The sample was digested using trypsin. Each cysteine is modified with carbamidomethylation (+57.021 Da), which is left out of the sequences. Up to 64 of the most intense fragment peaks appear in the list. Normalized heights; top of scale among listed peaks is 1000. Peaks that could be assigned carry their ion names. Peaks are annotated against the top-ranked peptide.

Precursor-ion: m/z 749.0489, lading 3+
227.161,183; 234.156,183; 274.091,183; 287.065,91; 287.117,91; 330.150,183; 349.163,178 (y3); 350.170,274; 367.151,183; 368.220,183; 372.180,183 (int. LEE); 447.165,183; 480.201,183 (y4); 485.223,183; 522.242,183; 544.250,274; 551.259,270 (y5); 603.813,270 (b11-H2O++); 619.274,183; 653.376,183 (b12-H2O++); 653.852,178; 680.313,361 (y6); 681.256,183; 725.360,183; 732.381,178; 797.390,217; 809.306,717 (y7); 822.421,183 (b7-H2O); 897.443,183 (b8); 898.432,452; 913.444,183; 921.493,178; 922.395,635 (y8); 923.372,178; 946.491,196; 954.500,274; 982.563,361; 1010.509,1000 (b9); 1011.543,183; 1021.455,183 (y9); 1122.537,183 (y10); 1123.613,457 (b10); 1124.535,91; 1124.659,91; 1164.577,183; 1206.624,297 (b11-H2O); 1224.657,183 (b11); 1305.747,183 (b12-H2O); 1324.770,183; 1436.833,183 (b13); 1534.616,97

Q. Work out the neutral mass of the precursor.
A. Take the m/z, subtract 1.00728, multiply what remains by 3, and you get 2244.125 Da.

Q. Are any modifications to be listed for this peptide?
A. No reportable modification.

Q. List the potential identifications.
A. FLVDHLDGILTVLEEAMDSK [near certain]

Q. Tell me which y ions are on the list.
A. y3, y4, y5, y6, y7, y8, y9 and y10.

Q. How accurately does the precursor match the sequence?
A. Calculation gives m/z 749.0522, hence an error of -4.4 ppm.

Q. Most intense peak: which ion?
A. The peak at m/z 1010.509 is assigned to b9, which represents the first 9 residues (FLVDHLDGI), charge 1+.

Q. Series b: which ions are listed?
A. b8, b9, b10, b11 and b13.